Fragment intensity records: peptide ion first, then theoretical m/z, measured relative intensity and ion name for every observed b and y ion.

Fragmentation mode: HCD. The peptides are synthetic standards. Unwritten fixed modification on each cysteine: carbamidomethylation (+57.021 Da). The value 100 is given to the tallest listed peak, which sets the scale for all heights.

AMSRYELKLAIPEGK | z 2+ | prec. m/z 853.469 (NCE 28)
204.134	12	y2
430.230	100	y4
543.314	8	y5
582.316	8	b10^2
614.351	8	y6
751.905	4	b13^2
780.416	4	b14^2
851.408	8	b7
1163.624	8	b10
1276.708	50	b11

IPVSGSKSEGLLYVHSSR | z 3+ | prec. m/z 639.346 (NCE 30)
175.119	18	y1
211.144	30	b2
243.625	14	y4^2
293.159	7	y5^2
310.213	7	b3
349.183	17	y3
374.690	15	y6^2
431.233	20	y7^2
486.242	65	y4
528.290	10	b11^2
580.807	8	y10^2
584.832	13	b12^2
585.310	39	y5
666.364	8	b13^2
688.370	15	y12^2
715.898	7	b14^2
748.374	61	y6
756.425	7	b8
760.397	28	y14^2
803.913	100	y15^2
853.447	66	y16^2
861.458	30	y7
901.973	38	y17^2
942.489	11	b10
1055.573	20	b11
1160.606	7	y10
1247.638	7	y11

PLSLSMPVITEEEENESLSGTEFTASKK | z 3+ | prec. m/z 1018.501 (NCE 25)
211.144	26	b2
298.176	18	b3
362.240	2	y3
411.260	9	b4
534.325	2	y5
584.814	1	y11^2
628.330	2	y12^2
629.333	22	b6
681.393	1	y6
692.851	2	y13^2
749.873	2	y14^2
825.454	6	b8
938.538	6	b9
943.437	5	y17^2
968.505	8	y9
1055.537	15	y10
1058.482	11	y19^2
1115.024	7	y20^2
1164.558	2	y21^2
1168.621	5	y11
1213.084	100	y22^2
1255.653	8	y12
1278.605	23	y23^2
1322.121	39	y24^2
1378.663	11	y25^2
1422.179	50	y26^2
1478.721	5	y27^2
1498.738	2	y14